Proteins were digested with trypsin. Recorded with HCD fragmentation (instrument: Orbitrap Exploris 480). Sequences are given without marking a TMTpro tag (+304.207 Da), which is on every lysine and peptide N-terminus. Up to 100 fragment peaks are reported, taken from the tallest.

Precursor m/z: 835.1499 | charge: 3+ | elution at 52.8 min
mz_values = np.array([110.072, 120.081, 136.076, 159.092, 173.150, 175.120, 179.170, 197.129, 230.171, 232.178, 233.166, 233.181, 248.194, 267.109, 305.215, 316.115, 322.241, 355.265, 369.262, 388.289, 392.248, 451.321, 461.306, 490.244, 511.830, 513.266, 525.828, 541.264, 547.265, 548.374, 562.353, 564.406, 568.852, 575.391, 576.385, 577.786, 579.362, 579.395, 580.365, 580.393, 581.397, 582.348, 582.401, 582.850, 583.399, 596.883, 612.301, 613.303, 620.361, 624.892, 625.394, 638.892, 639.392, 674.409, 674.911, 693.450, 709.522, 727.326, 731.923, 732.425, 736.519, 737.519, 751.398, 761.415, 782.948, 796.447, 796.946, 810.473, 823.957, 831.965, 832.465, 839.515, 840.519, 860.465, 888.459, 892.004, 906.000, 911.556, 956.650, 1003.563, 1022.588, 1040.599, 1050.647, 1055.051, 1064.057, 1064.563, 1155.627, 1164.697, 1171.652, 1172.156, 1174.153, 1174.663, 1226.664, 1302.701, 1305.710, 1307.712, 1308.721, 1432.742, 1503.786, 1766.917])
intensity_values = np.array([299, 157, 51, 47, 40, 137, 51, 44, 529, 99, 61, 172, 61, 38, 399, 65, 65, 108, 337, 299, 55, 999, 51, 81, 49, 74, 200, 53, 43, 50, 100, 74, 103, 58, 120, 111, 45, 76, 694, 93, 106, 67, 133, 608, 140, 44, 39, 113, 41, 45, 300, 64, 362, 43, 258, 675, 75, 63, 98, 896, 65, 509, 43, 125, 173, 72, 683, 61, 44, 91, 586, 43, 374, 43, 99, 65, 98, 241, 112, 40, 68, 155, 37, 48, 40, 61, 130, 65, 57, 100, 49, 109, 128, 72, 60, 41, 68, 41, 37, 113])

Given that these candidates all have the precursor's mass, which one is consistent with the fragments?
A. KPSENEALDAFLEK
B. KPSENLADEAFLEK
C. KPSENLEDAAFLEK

B, KPSENLADEAFLEK. b and y ions matched to peaks: 16 for A, 22 for B and 19 for C.

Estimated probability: 0.99
Annotation: 451.32 (y1), 732.43 (b8++), 580.37 (y2), 796.95 (b9++), 693.45 (y3), 582.85 (b5++), 832.47 (b10++), 737.52 (b1), 305.22 (intact tag), 840.52 (y4), 639.39 (b6++), 369.26 (b1++), 674.91 (b7++), 911.56 (y5), 525.83 (b4++), 120.08 (immonium F), 1040.60 (y6), 1155.63 (y7), 1226.66 (y8), 1766.92 (y13), 562.35 (y2-H2O), 906.00 (b11++), 709.52 (a1), 1022.59 (y6-H2O), 316.12 (int. ADE), 1164.70 (b5), 541.26 (int. PSENL), 461.31 (b3++), 823.96 (b10-NH3++), 612.30 (int. PSENLA), 1050.65 (b4)